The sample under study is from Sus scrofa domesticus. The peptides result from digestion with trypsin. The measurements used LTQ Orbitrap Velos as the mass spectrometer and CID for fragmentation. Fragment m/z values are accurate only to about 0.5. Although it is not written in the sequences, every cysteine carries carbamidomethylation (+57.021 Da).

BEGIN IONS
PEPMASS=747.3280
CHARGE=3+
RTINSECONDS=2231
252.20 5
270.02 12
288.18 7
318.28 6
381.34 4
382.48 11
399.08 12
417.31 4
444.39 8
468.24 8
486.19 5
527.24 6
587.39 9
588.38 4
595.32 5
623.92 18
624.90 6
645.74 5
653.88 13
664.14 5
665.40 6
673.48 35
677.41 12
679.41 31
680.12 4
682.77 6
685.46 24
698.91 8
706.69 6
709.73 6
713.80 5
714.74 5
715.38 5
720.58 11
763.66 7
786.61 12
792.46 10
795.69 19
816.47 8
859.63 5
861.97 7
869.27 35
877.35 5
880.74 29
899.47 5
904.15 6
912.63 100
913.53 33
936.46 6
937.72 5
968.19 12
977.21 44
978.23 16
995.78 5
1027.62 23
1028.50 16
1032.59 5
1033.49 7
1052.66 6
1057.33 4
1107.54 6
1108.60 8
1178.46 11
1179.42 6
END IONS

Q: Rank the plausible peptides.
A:
- DATESFEDVGHSSDAREM(ox)LK | 99%

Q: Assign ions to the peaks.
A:
270.02 → b3-H2O
288.18 → b3
382.48 → y6++
399.08 → b4-H2O
417.31 → b4
486.19 → b5-H2O
623.92 → y11++
673.48 → y12++
679.41 → y18-H2O+++
685.46 → y18+++
698.91 → b19+++
786.61 → y14-H2O++
795.69 → y14++
869.27 → y15++
877.35 → b8-H2O
912.63 → y16++
968.19 → y17-H2O++
977.21 → y17++
1027.62 → y18++
1033.49 → b10-H2O
1052.66 → y9

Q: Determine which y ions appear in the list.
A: y6, y9, y11, y12, y14, y15, y16, y17 and y18.